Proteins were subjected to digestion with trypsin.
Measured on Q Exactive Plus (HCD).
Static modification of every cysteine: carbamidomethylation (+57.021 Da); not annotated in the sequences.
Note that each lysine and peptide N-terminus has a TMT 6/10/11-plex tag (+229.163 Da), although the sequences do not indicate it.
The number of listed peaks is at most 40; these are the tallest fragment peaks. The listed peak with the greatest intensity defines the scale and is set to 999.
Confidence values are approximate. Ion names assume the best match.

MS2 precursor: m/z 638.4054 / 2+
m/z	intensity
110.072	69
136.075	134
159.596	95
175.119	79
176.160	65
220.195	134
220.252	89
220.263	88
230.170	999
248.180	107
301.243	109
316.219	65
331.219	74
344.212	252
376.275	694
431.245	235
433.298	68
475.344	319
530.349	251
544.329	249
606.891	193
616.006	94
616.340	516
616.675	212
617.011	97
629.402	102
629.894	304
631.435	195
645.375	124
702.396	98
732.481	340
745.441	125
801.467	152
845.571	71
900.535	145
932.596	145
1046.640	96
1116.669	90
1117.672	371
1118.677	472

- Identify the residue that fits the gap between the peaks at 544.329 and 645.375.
  A difference of 101.046 is observed; it matches threonine (T), residue mass 101.048.

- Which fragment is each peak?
  376.28 y1, 475.34 y2, 631.44 y4, 316.22 y4(2+), 732.48 y5, 845.57 y6, 932.60 y7, 344.21 b1, 431.25 b2, 544.33 b3, 645.38 b4, 702.40 b5, 801.47 b6, 900.54 b7, 629.40 parent-H2O(2+), 629.89 parent-NH3(2+), 230.17 tag ion

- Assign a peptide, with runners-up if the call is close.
  NSITGVVK, very strong

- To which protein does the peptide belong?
  Chemotaxis protein CheV (E8L03_12295, A0ABX6NHC1), residues 138 to 145; it is shared, with other genes numbering 1.

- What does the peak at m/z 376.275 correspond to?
  You are looking at y1 at m/z 376.275, which corresponds to the last residue (K), charge 1+.

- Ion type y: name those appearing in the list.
  y1, y2, y4, y5, y6 and y7.

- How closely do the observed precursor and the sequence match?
  Error in ppm: -0.1 (calculated m/z 638.4055).